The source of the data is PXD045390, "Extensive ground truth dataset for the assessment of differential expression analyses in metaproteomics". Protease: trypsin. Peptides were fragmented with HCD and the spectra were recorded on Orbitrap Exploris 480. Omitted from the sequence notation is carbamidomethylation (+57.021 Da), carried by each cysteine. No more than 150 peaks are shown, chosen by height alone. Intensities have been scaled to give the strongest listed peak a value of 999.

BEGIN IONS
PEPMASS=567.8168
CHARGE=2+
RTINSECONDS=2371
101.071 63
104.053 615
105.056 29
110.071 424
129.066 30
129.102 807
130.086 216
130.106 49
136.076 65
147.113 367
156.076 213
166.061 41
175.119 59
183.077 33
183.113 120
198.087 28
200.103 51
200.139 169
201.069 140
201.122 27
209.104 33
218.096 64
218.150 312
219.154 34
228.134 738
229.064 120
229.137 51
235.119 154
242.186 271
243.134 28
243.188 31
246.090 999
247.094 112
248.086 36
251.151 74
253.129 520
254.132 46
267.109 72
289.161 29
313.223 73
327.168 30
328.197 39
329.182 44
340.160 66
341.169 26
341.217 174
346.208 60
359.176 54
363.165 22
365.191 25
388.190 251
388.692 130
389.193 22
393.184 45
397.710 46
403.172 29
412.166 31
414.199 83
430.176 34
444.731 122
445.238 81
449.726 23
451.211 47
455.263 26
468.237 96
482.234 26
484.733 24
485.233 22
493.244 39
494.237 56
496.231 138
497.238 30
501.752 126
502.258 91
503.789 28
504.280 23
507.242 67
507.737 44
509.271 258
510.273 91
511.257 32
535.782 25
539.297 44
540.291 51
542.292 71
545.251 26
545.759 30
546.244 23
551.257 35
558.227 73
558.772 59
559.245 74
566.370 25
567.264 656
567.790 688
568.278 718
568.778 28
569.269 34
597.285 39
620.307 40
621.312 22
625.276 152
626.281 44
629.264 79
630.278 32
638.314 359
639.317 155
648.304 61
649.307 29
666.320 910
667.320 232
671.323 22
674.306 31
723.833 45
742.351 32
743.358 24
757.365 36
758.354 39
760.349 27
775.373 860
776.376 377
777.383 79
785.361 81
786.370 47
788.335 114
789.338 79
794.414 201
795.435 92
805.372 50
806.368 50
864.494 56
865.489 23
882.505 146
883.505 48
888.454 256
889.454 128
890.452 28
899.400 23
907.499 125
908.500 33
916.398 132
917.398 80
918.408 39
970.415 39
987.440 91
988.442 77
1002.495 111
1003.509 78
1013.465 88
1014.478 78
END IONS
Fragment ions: 156.076 y1; 253.129 y2; 340.160 y3; 482.234 y5; 666.320 y7; 794.414 y8; 397.710 y8++; 907.499 y9; 503.789 y10++; 129.066 b2; 228.134 b3; 341.217 b4; 882.505 b10; 235.119 y2-H2O; 393.184 y4-H2O; 551.257 y6-H2O; 648.304 y7-H2O; 864.494 b10-H2O; 101.071 a2; 200.139 a3; 313.223 a4; 327.168 internal PSAA; 414.199 internal PSAAS; 110.071 H immonium; 229.137 b3 13C; 254.132 y2 13C; 649.307 y7-H2O 13C; 667.320 y7 13C; 883.505 b10 13C; 908.500 y9 13C
Peptide matches:
#1 GAVLKPSAASPH (0.99)
Mods: none
Precursor mass error: -0.2 ppm
Intensity explained: 26%
Cleavages seen: 8 of 11
Stretches of unproven order: G1-A2, P6-S7